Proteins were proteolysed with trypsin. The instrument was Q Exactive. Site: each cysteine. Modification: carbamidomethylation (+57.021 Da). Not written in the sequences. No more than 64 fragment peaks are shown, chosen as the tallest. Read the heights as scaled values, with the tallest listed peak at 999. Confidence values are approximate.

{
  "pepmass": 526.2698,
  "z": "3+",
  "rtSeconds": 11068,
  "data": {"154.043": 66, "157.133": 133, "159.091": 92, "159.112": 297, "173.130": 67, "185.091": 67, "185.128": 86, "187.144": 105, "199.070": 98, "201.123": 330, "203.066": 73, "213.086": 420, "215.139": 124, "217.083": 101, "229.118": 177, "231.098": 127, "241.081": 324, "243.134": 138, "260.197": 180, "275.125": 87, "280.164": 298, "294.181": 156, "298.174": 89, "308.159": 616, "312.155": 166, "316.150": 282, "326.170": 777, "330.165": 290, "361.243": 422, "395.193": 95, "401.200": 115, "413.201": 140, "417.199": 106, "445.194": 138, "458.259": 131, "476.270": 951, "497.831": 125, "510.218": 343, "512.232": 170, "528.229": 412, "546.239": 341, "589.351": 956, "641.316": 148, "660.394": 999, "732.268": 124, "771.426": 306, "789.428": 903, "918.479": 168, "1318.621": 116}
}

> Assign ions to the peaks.
260.197 is y2 +LK | 361.243 is y3 +T | 476.270 is y4 +D | 589.351 is y5 +L | 660.394 is y6 +A | 789.428 is y7 +E | 918.479 is y8 +E | 231.098 is b2 +ET | 546.239 is b5 +ISD | 458.259 is y4-H2O | 771.426 is y7-H2O | 213.086 is b2-H2O | 326.170 is b3-H2O | 413.201 is b4-H2O | 528.229 is b5-H2O | 641.316 is b6-H2O | 157.133 is int AL-CO | 173.130 is int IS-CO | 185.128 is int AL | 187.144 is int TI-CO | 199.070 is int DT-H2O | 201.123 is int IS | 203.066 is int SD | 215.139 is int TI | 217.083 is int DT | 229.118 is int DL | 243.134 is int LE | 312.155 is int LDT-H2O | 316.150 is int ISD | 330.165 is int LDT | 401.200 is int ALDT | 417.199 is int TISD | 445.194 is int SDLE

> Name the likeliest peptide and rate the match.
ETISDLEEALDTLK [secure, 99%]

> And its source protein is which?
Transcriptional regulatory protein AlgP (algP, P15276), residues 79 to 92.

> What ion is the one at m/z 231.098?
That's b2 at m/z 231.098, in other words the first 2 residues (ET), charge 1+.